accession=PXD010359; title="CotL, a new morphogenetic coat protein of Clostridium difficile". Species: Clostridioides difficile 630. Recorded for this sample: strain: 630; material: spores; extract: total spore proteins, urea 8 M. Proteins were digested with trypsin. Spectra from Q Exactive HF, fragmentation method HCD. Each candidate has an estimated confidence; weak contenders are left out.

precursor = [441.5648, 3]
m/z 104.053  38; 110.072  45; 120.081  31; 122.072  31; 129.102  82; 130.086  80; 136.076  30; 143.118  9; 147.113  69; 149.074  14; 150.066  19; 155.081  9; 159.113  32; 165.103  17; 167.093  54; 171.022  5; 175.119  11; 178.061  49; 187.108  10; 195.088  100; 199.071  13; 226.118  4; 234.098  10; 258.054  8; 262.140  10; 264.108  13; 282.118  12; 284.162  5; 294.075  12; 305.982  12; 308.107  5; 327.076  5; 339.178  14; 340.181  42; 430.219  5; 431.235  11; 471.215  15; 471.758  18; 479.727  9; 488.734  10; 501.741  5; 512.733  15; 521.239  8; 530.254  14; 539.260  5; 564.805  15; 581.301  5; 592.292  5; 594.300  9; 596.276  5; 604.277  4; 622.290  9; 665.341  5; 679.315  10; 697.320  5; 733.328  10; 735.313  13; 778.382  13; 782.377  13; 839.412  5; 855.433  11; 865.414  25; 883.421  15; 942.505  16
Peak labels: 147.113 y_1+ +K, 942.505 y_8+, 471.758 y_8++, 564.805 y_10++ +SV, 195.088 b_2+ +GH, 282.118 b_3+ +S, 581.301 b_6+ +VSI, 488.734 b_9++ +H[Carbamidomethyl]SN, 539.260 b_10++ +T, 129.102 y_1-H2O+, 130.086 y_1-NH3+, 264.108 b_3-H2O+, 479.727 b_9-H2O++, 530.254 b_10-H2O++, 167.093 a_2+, 110.072 imm H
Candidate: GHSVSIH[Carbamidomethyl]SNTVK
How sure: 0.70
Observed mass: 1321.673 Da